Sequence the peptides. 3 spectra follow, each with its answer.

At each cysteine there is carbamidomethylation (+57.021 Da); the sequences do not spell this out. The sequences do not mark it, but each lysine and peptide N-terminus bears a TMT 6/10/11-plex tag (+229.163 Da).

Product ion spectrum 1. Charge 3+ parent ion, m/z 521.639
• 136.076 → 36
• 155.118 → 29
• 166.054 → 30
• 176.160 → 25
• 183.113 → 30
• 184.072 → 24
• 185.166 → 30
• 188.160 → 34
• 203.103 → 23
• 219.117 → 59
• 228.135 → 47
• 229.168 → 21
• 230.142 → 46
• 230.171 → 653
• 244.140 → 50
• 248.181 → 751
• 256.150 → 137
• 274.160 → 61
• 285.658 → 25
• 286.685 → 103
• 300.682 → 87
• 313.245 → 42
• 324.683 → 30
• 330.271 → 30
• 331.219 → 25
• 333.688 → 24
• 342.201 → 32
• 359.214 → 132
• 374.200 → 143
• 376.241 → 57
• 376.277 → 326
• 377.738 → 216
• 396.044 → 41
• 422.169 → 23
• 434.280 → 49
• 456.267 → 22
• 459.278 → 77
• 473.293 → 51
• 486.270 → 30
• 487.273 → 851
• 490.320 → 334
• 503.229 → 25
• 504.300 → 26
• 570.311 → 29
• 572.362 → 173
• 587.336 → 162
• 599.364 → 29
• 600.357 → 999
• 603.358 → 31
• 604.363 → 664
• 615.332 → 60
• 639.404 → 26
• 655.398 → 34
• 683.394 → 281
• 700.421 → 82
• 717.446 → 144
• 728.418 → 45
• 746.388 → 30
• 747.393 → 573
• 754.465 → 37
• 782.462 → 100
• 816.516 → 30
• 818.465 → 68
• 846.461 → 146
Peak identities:
y_1 +K	376.277
y_2 +N	490.320
y_3 +N	604.363
y_4 +L	717.446
y_5 +V	816.516
b_1 +E	359.214
b_2 +Q	487.273
b_3 +I	600.357
b_4 +M(+15.99)	747.393
b_5 +V	846.461
y_2-NH3	473.293
y_3-NH3	587.336
y_4-NH3	700.421
b_4-CH4SO	683.394
b_5-CH4SO	782.462
a_1	331.219
a_2	459.278
a_3	572.362
a_5	818.465
internal LN	228.135
whole tag	230.171
Matches: {"EQIM(+15.99)VLNNK": "secure, 99%"}
PTMs: oxidation on M4 | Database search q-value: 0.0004

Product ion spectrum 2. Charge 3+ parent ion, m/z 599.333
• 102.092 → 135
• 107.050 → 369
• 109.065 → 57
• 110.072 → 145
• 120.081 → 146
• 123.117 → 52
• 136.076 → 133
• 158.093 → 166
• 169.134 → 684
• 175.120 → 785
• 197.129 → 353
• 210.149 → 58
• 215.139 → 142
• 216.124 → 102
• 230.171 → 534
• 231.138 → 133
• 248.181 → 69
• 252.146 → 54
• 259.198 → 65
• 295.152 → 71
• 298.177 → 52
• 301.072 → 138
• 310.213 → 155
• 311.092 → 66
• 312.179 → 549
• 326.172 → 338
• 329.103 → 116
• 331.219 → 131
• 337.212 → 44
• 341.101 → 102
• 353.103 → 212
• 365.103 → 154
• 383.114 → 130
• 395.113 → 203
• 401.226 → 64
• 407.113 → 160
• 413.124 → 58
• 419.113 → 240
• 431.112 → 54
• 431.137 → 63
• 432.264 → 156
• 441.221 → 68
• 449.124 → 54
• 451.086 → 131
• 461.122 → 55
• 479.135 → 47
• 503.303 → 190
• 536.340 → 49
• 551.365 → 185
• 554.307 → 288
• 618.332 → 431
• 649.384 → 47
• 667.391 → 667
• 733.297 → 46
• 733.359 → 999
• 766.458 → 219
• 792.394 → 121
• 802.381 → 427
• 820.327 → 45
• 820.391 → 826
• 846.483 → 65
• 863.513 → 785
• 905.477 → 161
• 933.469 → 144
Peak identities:
y_1 +R	175.120
y_2 +H	312.179
y_3 +E	441.221
y_4 +L	554.307
y_5 +L	667.391
y_6 +V	766.458
y_7 +P	863.513
b_1 +T	331.219
b_2 +T	432.264
b_3 +A	503.303
b_4 +D	618.332
b_5 +D	733.359
b_6 +S	820.391
b_7 +L	933.469
y_1-NH3	158.093
y_2-NH3	295.152
y_5-H2O	649.384
y_7-NH3	846.483
b_6-H2O	802.381
a_6	792.394
a_7	905.477
internal PV-CO	169.134
internal PV	197.129
internal SLP	298.177
internal LPV	310.213
H immonium	110.072
whole tag	230.171
Matches: {"TTADDSLPVLLEHR": "secure, 99%"}
PTMs: only the fixed ones | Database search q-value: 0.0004

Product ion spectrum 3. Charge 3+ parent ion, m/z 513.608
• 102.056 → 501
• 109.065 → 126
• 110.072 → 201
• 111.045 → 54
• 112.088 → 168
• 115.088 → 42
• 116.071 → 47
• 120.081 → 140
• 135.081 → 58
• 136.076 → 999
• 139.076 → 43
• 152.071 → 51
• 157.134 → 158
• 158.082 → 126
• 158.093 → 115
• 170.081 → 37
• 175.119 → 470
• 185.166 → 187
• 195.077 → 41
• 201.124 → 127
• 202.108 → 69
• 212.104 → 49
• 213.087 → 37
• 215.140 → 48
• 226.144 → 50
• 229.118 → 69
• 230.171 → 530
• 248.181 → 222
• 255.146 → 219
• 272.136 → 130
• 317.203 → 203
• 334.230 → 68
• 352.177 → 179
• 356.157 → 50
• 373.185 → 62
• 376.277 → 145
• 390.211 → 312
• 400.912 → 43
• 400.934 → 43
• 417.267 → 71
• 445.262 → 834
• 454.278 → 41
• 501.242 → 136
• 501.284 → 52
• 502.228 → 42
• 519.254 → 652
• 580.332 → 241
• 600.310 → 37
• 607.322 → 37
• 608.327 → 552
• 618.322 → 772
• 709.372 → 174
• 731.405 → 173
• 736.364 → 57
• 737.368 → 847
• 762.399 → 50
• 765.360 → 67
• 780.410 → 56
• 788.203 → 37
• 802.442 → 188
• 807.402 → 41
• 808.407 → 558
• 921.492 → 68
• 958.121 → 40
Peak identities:
y_1 +R	175.119
y_3 +TN	390.211
y_4 +E	519.254
y_5 +V	618.322
y_6 +L	731.405
y_7 +A	802.442
b_1 +S	317.203
b_2 +Q	445.262
b_3 +Y	608.327
b_4 +E	737.368
b_5 +A	808.407
b_6 +L	921.492
y_1-NH3	158.093
y_2-NH3	272.136
y_3-NH3	373.185
y_4-H2O	501.242
y_4-NH3	502.228
y_5-H2O	600.310
a_2	417.267
a_3	580.332
a_4	709.372
a_5	780.410
internal VE-CO	201.124
internal VE	229.118
E immonium	102.056
R-NH3 immonium	112.088
Y immonium	136.076
whole tag	230.171
Matches: {"SQYEALVETNR": "secure, 99%"}
PTMs: only the fixed ones | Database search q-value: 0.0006

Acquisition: Cleaved with trypsin. The mass spectrometer was Q Exactive HF.